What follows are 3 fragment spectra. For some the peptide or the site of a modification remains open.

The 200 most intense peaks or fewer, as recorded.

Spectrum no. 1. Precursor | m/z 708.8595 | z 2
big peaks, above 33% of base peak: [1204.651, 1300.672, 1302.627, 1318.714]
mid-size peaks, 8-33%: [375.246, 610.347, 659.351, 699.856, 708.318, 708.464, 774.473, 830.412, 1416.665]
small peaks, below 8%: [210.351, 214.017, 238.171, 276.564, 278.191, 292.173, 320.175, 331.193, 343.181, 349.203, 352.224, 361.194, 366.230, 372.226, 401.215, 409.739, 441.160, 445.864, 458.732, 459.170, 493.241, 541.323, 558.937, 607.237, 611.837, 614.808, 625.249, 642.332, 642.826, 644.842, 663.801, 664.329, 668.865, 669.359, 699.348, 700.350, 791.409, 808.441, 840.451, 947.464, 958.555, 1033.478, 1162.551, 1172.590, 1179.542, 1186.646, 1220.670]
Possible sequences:
* ER(+6.02)S(+79.97)PSPPTIQSK(+4.03)	probable, 90%
Elemental formula: C50[13C]6H92[2H]4N17O23P | Precursor error: -0.7 ppm | Matched intensity: 14% | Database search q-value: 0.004 | Order not fixed by the main ion series: E1-R2, P4-S5, P6-I9, S11-K12
Peaks accounted for:
  238.171 y2
  366.230 y3
  774.473 y7
  958.555 y9
  292.173 b2
  459.170 b3
  349.203 y3-NH3
  361.194 b3-H3PO4
  441.160 b3-H2O
  625.249 b5-H2O
  642.332 b6-H3PO4
  1033.478 b9-H2O
  699.856 precursor-H2O++
  700.350 precursor-H2O++ 13C

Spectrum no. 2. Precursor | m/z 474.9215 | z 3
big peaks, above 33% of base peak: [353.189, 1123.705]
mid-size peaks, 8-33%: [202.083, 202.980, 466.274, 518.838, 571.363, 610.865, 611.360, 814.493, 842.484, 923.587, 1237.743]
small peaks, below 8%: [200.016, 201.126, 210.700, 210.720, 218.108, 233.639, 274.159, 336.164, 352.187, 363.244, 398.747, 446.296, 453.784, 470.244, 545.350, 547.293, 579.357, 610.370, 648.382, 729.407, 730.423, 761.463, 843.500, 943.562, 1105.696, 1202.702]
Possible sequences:
* SNSLR(+6.02)LS(+79.97)LIGDR(+6.02)	probable, 85%
Elemental formula: C43[13C]12H100N19O22P | Precursor error: -0.3 ppm | Matched intensity: 63% | Order not fixed by the main ion series: S1-N2, S3-S7, G10-R12
Peaks accounted for:
  353.189 y3
  466.274 y4
  233.639 y4++
  579.357 y5
  202.083 b2
  336.164 y3-NH3
  648.382 y6-H3PO4
  761.463 y7-H3PO4
  923.587 y8-H3PO4
  518.838 y9-H3PO4++
  1123.705 y10-H3PO4
  1237.743 y11-H3PO4
  547.293 b5-NH3
  470.244 b8-H2O++
  201.126 int. SL
  363.244 int. SLR(+6.02)

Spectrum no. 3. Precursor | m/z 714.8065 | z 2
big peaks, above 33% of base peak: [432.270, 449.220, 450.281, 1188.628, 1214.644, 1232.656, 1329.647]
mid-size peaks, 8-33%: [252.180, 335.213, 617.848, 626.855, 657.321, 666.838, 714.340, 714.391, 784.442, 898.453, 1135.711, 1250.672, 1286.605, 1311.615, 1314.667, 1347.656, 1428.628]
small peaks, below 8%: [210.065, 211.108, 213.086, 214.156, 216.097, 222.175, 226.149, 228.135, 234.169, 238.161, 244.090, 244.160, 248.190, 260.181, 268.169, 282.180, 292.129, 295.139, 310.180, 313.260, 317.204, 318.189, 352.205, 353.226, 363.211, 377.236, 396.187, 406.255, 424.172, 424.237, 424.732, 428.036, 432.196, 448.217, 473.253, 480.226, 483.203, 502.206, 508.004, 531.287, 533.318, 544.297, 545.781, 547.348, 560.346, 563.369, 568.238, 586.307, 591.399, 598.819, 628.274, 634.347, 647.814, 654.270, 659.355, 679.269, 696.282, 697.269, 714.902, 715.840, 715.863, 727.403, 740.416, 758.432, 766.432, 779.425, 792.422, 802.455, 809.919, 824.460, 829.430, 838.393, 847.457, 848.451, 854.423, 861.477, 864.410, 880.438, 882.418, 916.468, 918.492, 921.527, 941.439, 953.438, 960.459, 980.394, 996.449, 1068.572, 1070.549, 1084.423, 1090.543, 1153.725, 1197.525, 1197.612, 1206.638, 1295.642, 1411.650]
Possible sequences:
* R(+6.02)GNDPLTS(+79.97)S(+79.97)PGR(+6.02)	possible, 45%
* R(+6.02)GNDPLT(+79.97)SS(+79.97)PGR(+6.02)	possible, 40%
Localization is not certain.
Peaks accounted for, assuming the first:
  238.161 y2
  335.213 y3
  502.206 y4
  980.394 y8
  449.220 b4
  659.355 b6
  317.204 y3-H2O
  318.189 y3-NH3
  882.418 y8-H3PO4
  432.196 b4-NH3
  829.430 b8-H3PO4
  996.449 b9-H3PO4

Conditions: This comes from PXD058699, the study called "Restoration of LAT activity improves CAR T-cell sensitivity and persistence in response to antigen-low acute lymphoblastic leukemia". organism=Homo sapiens. Proteins were subjected to digestion with trypsin. The data come from Q Exactive HF-X. Fragment m/z values are singly charged equivalents where a charge could be assigned, and as recorded otherwise.